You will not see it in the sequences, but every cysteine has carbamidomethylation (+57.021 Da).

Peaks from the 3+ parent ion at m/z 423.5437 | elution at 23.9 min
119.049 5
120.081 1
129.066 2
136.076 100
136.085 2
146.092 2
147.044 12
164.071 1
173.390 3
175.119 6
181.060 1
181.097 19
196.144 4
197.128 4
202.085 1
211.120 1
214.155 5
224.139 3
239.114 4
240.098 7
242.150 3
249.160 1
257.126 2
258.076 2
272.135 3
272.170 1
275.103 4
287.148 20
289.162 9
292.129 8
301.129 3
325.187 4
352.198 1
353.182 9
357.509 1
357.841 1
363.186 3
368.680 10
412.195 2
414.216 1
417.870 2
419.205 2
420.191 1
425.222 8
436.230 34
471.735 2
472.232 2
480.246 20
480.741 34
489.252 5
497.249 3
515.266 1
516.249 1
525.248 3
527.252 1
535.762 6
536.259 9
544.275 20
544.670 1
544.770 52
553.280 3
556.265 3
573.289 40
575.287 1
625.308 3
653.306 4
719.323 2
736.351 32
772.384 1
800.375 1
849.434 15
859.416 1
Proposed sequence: YQQLYHFNR
Est. probability: 99%
Modifications: none
Calculated mass: 1267.6098 Da
Precursor error: -0.4 ppm
Bonds covered: 8 of 8
From protein: NAD-specific glutamate dehydrogenase (gdhB, A0A0D8FYP6)
Residues: 198-206
Residues whose order the peaks leave open: none
What each peak is: 136.076 is immonium Y, 544.770 is y8-NH3++, 573.289 is y4, 480.741 is y7-NH3++, 436.230 is y3, 736.351 is y5, 287.148 is y4++, 849.434 is y6, 368.680 is y5++, 289.162 is y2, 425.222 is y6++, 292.129 is b2, 175.119 is y1, 489.252 is y7++, 214.155 is int. QL-CO, 275.103 is b2-NH3, 301.129 is int. YH, 272.135 is y2-NH3, 556.265 is y4-NH3, 553.280 is y8++, 242.150 is int. QL, 419.205 is y3-NH3, 719.323 is y5-NH3, 257.126 is int. QQ, 417.870 is precursor-NH3+++, 420.191 is b3, 120.081 is immonium F, 414.216 is int. LYH, 516.249 is b4-NH3, 515.266 is b4-H2O

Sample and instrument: The biological material was derived from Ferrimicrobium acidiphilum DSM 19497. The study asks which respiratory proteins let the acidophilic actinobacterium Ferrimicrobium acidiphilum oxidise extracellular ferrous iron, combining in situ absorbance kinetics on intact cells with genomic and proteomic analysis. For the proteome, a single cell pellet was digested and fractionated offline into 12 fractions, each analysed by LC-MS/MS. Recorded for this sample: run type: fraction series; strain: DSM 19497; material: cells; fraction: basic reverse phase fraction 10. The peptides come from proteins digested with trypsin. The peptide ions were fragmented by HCD; the mass spectrometer was Orbitrap Fusion.